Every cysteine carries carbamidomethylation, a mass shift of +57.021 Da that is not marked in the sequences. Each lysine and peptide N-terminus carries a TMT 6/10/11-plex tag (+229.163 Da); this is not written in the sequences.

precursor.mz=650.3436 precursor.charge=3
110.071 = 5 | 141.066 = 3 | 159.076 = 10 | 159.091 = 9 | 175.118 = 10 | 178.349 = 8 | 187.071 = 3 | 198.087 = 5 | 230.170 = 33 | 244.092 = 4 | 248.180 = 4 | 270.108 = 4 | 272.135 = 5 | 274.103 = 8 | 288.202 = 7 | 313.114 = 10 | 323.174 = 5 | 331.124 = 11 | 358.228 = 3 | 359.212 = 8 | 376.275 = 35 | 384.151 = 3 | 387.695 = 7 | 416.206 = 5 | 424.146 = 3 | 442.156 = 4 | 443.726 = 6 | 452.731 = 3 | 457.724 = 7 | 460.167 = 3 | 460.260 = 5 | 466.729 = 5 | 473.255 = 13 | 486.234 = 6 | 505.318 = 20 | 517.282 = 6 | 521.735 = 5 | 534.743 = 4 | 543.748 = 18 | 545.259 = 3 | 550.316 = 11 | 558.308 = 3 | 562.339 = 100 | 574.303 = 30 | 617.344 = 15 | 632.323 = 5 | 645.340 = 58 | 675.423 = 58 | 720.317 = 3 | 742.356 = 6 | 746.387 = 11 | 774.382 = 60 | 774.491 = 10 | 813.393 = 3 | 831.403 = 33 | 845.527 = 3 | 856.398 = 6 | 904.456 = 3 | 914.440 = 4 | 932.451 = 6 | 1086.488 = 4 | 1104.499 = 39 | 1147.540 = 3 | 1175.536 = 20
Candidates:
1. ETGGAEGTGDAVLGEK: 99%
Mods: only the fixed ones; Chemical formula: C76[13C]8H139N19[15N]2O31; Intensity explained: 75%; Bonds covered: 14 of 15; Protein: A-kinase anchor protein 1, mitochondrial (AKAP1, Q92667); Precursor neutral mass: 1948.009 Da
Annotated peaks:
110.071 = 5 <unassigned> | 141.066 = 3 <TG-H2O internal> | 159.076 = 10 <TG internal> | 159.091 = 9 <unassigned> | 175.118 = 10 <unassigned> | 178.349 = 8 <unassigned> | 187.071 = 3 <EG internal> | 198.087 = 5 <unassigned> | 230.170 = 33 <tag ion> | 244.092 = 4 <GDA internal> | 248.180 = 4 <unassigned> | 270.108 = 4 <unassigned> | 272.135 = 5 <unassigned> | 274.103 = 8 <TGD internal> | 288.202 = 7 <unassigned> | 313.114 = 10 <unassigned> | 323.174 = 5 <unassigned> | 331.124 = 11 <GTGD internal> | 358.228 = 3 <unassigned> | 359.212 = 8 <b1+> | 376.275 = 35 <y1+> | 384.151 = 3 <unassigned> | 387.695 = 7 <unassigned> | 416.206 = 5 <unassigned> | 424.146 = 3 <unassigned> | 442.156 = 4 <unassigned> | 443.726 = 6 <unassigned> | 452.731 = 3 <unassigned> | 457.724 = 7 <unassigned> | 460.167 = 3 <unassigned> | 460.260 = 5 <b2+> | 466.729 = 5 <unassigned> | 473.255 = 13 <unassigned> | 486.234 = 6 <unassigned> | 505.318 = 20 <y2+> | 517.282 = 6 <b3+> | 521.735 = 5 <unassigned> | 534.743 = 4 <unassigned> | 543.748 = 18 <unassigned> | 545.259 = 3 <unassigned> | 550.316 = 11 <unassigned> | 558.308 = 3 <unassigned> | 562.339 = 100 <y3+> | 574.303 = 30 <b4+> | 617.344 = 15 <a5+> | 632.323 = 5 <unassigned> | 645.340 = 58 <b5+> | 675.423 = 58 <y4+> | 720.317 = 3 <unassigned> | 742.356 = 6 <unassigned> | 746.387 = 11 <a6+> | 774.382 = 60 <b6+> | 774.491 = 10 <y5+> | 813.393 = 3 <b7-H2O+> | 831.403 = 33 <b7+> | 845.527 = 3 <y6+> | 856.398 = 6 <unassigned> | 904.456 = 3 <a8+> | 914.440 = 4 <b8-H2O+> | 932.451 = 6 <b8+> | 1086.488 = 4 <b10-H2O+> | 1104.499 = 39 <b10+> | 1147.540 = 3 <a11+> | 1175.536 = 20 <b11+>

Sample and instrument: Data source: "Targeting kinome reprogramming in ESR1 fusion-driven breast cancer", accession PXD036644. Organisms in this study: Homo sapiens and Mus musculus. Sample details: material: patient-derived xenograft tumor; clinical group: ER-positive breast cancer; fraction: 05. Proteins were digested with trypsin. MS2 spectra: HCD, acquired on LTQ Orbitrap.